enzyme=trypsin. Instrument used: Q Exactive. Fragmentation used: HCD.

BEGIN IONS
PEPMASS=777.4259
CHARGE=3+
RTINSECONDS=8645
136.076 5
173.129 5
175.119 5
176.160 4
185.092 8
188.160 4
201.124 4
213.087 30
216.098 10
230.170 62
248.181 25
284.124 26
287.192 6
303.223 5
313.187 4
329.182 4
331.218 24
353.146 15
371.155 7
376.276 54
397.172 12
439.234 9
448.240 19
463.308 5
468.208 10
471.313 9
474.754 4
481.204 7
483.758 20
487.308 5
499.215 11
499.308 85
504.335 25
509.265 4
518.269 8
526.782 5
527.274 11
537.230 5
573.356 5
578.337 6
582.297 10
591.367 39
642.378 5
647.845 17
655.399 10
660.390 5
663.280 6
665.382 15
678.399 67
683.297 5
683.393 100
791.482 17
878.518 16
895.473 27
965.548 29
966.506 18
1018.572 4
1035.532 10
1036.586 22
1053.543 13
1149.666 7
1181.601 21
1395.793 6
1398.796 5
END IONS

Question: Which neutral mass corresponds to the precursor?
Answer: Neutral mass = 3 × (m/z − 1.00728) = 2329.256 Da.

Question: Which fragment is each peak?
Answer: 173.13 internal-SL-CO | 185.09 internal-PS | 201.12 internal-SL | 213.09 internal-PD | 216.10 internal-SQ | 230.17 whole tag | 284.12 internal-PDA | 303.22 a1 | 313.19 internal-QLA | 329.18 internal-SQL | 331.22 b1 | 371.16 internal-SPDA | 376.28 y1 | 397.17 internal-PSPD | 468.21 internal-PSPDA | 471.31 a3 | 487.31 y2-NH3 | 499.22 internal-PDASQ | 499.31 b3 | 504.34 y2 | 573.36 y3-H2O | 591.37 y3 | 655.40 a5 | 660.39 y4-H2O | 665.38 b5-H2O | 678.40 y4 | 683.39 b5 | 791.48 y5 | 878.52 y6 | 895.47 b7 | 965.55 y7 | 966.51 b8 | 1018.57 y8-H2O | 1035.53 b9-H2O | 1036.59 y8 | 1053.54 b9 | 1149.67 y9 | 1181.60 b10

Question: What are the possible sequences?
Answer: (tmt)-TPAPSPDASQLASSLSSQK(tmt)
Confidence in the match: 99%

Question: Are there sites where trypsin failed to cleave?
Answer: Zero.

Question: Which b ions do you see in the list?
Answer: b1, b3, b5, b7, b8, b9 and b10.

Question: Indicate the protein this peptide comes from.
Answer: LIM domain only protein 7 (LMO7, Q8WWI1), residues 956 to 974.

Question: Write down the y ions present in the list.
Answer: y1, y2, y3, y4, y5, y6, y7, y8 and y9.